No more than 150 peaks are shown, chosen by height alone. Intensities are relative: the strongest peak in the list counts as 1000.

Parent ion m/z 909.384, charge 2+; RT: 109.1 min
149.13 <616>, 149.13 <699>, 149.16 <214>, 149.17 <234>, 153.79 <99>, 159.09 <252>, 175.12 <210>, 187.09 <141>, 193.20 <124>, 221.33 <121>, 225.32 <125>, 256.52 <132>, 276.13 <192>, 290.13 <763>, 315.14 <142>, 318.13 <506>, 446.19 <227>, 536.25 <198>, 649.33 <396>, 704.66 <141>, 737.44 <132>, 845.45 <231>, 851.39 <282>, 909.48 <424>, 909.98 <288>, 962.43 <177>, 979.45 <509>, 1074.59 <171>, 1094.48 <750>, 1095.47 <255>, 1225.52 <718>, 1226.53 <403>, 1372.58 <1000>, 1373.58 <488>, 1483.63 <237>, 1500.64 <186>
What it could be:
#1 MWQFMDQSDIETMR [almost certain, 99%]
Elemental formula: C77H116N20O25S3
Calculated mass: 1816.7583 Da
Backbone bonds with an ion: 9 of 13
Source protein: 1-phosphatidylinositol 4,5-bisphosphate phosphodiesterase epsilon-1 (PLCE1, Q9P212)
Position in protein: 659-672
Species: Homo sapiens
Observed mass: 1816.753 Da
Ions assigned:
ion	m/z
y1	175.12
y4	536.25
y5	649.33
y7	851.39
y8	979.45
y9	1094.48
y10	1225.52
y11	1372.58
y12	1500.64
b2	318.13
b3	446.19
y8-NH3	962.43
a2	290.13
int. WQ	315.14
imm W	159.09
y10 isotope	1226.53
y11 isotope	1373.58

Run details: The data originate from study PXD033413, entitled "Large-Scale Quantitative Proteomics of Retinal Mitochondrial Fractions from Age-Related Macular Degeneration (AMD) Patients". The sample comes from Homo sapiens. Recorded for this sample: material: retinal pigment epithelium, organelle-enriched fraction; clinical group: no AMD (Minnesota Grading System stage 1). Digest: trypsin. What were the spectra measured on? Orbitrap Fusion Lumos.